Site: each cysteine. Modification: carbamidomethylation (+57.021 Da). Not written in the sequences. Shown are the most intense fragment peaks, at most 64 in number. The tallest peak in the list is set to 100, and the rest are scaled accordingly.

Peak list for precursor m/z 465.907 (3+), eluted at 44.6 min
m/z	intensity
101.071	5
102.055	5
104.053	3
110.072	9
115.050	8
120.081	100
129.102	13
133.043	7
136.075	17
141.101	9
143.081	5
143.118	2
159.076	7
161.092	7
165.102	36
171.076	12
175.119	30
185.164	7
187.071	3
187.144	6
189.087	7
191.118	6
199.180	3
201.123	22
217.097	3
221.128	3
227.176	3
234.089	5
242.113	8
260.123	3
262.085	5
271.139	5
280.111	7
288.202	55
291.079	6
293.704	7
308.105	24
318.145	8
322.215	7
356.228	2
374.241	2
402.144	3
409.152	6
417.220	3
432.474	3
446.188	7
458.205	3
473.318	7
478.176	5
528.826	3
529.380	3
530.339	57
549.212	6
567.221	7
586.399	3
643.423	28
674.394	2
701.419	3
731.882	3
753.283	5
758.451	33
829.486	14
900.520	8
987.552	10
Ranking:
#1 FCTSAADLK[+114.0429]IR 99%
Molecular formula: C59H98N18O19S | Share of listed intensity explained: 68% | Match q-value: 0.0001 | From protein: Nucleoporin Nup37 (Nup37, Q9CWU9) | Protein positions: 95-105 | Taxon: Mus musculus | Observed mass: 1394.699 Da
Fragment ions: 120.081 -> imm. F, 133.043 -> imm. C(cam), 143.081 -> internal AA, 159.076 -> internal SA, 161.092 -> internal TS-CO, 171.076 -> internal TS-H2O, 175.119 -> y1, 187.071 -> internal AD, 189.087 -> internal TS, 234.089 -> internal CT-CO, 242.113 -> internal TSA-H2O, 260.123 -> internal TSA, 262.085 -> internal CT, 280.111 -> a2, 288.202 -> y2, 308.105 -> b2, 322.215 -> y4^2, 356.228 -> internal LK[+114.0429], 409.152 -> b3, 478.176 -> b4-H2O, 530.339 -> y3, 549.212 -> b5-H2O, 567.221 -> b5, 643.423 -> y4, 753.283 -> b7, 758.451 -> y5, 829.486 -> y6, 900.520 -> y7, 987.552 -> y8

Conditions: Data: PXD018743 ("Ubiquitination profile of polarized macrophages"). The sample was sourced from Mus musculus. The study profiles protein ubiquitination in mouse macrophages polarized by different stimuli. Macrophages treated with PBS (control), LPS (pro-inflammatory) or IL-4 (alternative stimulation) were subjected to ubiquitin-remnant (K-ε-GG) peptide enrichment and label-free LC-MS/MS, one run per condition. Recorded for this sample: material: macrophages; treatment: vehicle (PBS); extract: K-ε-GG ubiquitin remnant peptide enrichment. Digestion was done with trypsin. Fragmentation was carried out by HCD, with Q Exactive as the instrument.